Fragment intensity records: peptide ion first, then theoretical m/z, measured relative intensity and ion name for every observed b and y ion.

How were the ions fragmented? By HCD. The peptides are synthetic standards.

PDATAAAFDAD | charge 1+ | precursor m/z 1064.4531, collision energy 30
- 213.087 | 32 <b2>
- 284.124 | 100 <b3>
- 385.172 | 57 <b4>
- 456.209 | 83 <b5>
- 527.246 | 86 <b6>
- 598.283 | 80 <b7>
- 860.378 | 39 <b9>

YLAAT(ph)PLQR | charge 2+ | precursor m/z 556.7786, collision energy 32
- 175.119 | 11 <y1>
- 257.161 | 3 <y4^2+>
- 277.155 | 55 <b2>
- 303.178 | 7 <y2>
- 348.192 | 17 <b3>
- 383.186 | 2 <y6^2+>
- 416.262 | 4 <y3>
- 418.705 | 5 <y7^2+>
- 475.247 | 4 <y8^2+>
- 513.314 | 100 <y4>
- 694.328 | 2 <y5>
- 765.365 | 18 <y6>
- 836.403 | 67 <y7>
- 949.487 | 6 <y8>

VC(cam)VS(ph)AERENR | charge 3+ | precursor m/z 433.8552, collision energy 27
- 175.119 | 22 <y1>
- 260.106 | 58 <b2>
- 287.656 | 12 <y4^2+>
- 289.162 | 29 <y2>
- 352.178 | 8 <y5^2+>
- 387.696 | 34 <y6^2+>
- 418.204 | 7 <y3>
- 471.195 | 29 <y7^2+>
- 520.730 | 12 <y8^2+>
- 600.745 | 100 <y9^2+>

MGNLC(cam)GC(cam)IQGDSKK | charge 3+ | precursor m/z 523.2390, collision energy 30
- 147.113 | 12 <y1>
- 189.069 | 18 <b2>
- 267.648 | 2 <y5^2+>
- 275.208 | 3 <y2>
- 303.112 | 26 <b3>
- 331.677 | 3 <y6^2+>
- 362.240 | 20 <y3>
- 416.196 | 8 <b4>
- 477.267 | 6 <y4>
- 496.745 | 17 <y9^2+>
- 534.288 | 57 <y5>
- 576.227 | 6 <b5>
- 576.760 | 58 <y10^2+>
- 633.302 | 31 <y11^2+>
- 662.347 | 40 <y6>
- 690.324 | 25 <y12^2+>
- 718.835 | 100 <y13^2+>
- 775.431 | 18 <y7>
- 793.279 | 9 <b7>
- 906.363 | 2 <b8>
- 935.461 | 6 <y8>
- 992.483 | 25 <y9>
- 1152.514 | 15 <y10>
- 1265.598 | 2 <y11>

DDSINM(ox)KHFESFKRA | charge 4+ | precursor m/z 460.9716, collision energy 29
- 231.061 | 25 <b2>
- 246.156 | 1 <y2>
- 304.679 | 5 <y5^2+>
- 318.093 | 4 <b3>
- 341.179 | 1 <y8^3+>
- 369.201 | 2 <y6^2+>
- 374.251 | 4 <y3>
- 432.889 | 3 <y10^3+>
- 442.735 | 9 <y7^2+>
- 470.903 | 33 <y11^3+>
- 508.598 | 32 <y12^3+>
- 511.264 | 12 <y8^2+>
- 521.319 | 2 <y4>
- 537.608 | 100 <y13^3+>
- 575.312 | 7 <y9^2+>
- 575.951 | 21 <y14^3+>
- 608.352 | 8 <y5>
- 648.830 | 5 <y10^2+>
- 705.851 | 28 <y11^2+>
- 737.394 | 5 <y6>
- 762.393 | 2 <y12^2+>
- 884.462 | 3 <y7>
- 1021.521 | 2 <y8>

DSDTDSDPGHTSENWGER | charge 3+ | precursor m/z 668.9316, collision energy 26
- 175.119 | 2 <y1>
- 203.066 | 21 <b2>
- 318.093 | 12 <b3>
- 361.183 | 3 <y3>
- 419.141 | 16 <b4>
- 534.168 | 7 <b5>
- 547.262 | 2 <y4>
- 558.247 | 5 <y9^2+>
- 586.758 | 2 <y10^2+>
- 621.200 | 2 <b6>
- 635.284 | 100 <y11^2+>
- 661.305 | 3 <y5>
- 692.797 | 12 <y12^2+>
- 736.313 | 32 <y13^2+>
- 790.348 | 2 <y6>
- 793.827 | 59 <y14^2+>
- 844.351 | 52 <y15^2+>
- 877.380 | 5 <y7>
- 901.864 | 55 <y16^2+>
- 945.380 | 1 <y17^2+>
- 978.428 | 8 <y8>
- 1269.561 | 2 <y11>